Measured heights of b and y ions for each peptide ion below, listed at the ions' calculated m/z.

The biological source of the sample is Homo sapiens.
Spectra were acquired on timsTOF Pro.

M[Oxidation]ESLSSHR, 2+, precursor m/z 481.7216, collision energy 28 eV
277.085 45 b2
312.178 35 y2
364.117 5 b3
399.210 33 y3
477.201 10 b4
486.242 81 y4
599.326 64 y5
686.358 100 y6
815.401 28 y7

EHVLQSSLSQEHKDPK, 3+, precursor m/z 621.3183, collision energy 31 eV
244.166 100 y2
267.109 72 b2
366.177 55 b3
479.261 30 b4
484.743 45 y8++
541.285 59 y9++
607.320 57 b5
628.318 76 y11++
748.889 12 y13++
809.895 89 b14++

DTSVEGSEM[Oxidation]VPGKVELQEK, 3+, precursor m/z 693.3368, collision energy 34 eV
276.155 20 y2
304.114 28 b3
403.182 22 b4
404.214 25 y3
437.256 35 y7++
514.293 100 y9++
517.298 15 y4
532.225 40 b5
563.827 29 y10++
637.345 17 y11++
646.341 24 y5
701.866 39 y12++
745.382 50 y13++
745.409 16 y6
773.893 51 y14++
838.414 43 y15++
887.948 40 y16++
930.525 13 y8
931.464 16 y17++
952.356 19 b9
1027.578 44 y9
1273.682 8 y11
1489.757 14 y13

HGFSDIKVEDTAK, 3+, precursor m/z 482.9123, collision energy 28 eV
195.088 25 b2
218.150 20 y2
319.198 22 y3
342.156 32 b3
395.719 23 y7++
429.188 16 b4
434.225 35 y4
442.735 11 b8++
452.261 16 y8++
507.256 12 b9++
544.215 100 b5
553.290 9 y10++
563.267 47 y5
564.770 22 b10++
615.293 13 b11++
655.335 17 y12++
657.299 49 b6
662.336 53 y6
785.394 17 b7
790.430 17 y7
903.515 11 y8
1105.573 5 y10

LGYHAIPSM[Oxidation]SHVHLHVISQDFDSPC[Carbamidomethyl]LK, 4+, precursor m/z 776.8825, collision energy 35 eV
471.235 59 b4
517.280 70 y4
542.272 100 b5
555.250 62 y9++
604.312 55 y5
605.787 37 b11++
655.322 45 b12++
655.356 24 b6
704.842 46 y12++
719.339 59 y6
723.851 59 b13++
773.372 59 y13++
780.393 35 b14++
848.922 74 b15++
866.408 53 y7
898.443 52 y15++
954.999 46 b17++
981.435 25 y8
1073.508 28 b10
1196.525 43 y10
1309.636 20 b12

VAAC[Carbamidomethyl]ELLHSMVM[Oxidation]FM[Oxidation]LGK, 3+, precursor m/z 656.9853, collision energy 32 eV
242.150 55 b3
317.218 56 y3
447.729 75 b8++
464.254 12 y4
491.245 66 b9++
531.223 44 b5
556.765 32 b10++
606.299 80 b11++
606.782 72 y10++
611.322 52 y5
644.307 27 b6
663.324 73 y11++
719.866 48 y12++
753.351 43 b13++
757.391 10 b7
758.358 67 y6
784.388 51 y13++
826.869 45 b14++
857.426 63 y7
864.403 35 y14++
883.411 36 b15++
899.922 89 y15++
935.440 63 y16++
1075.498 100 y9
1212.557 59 y10
1325.641 19 y11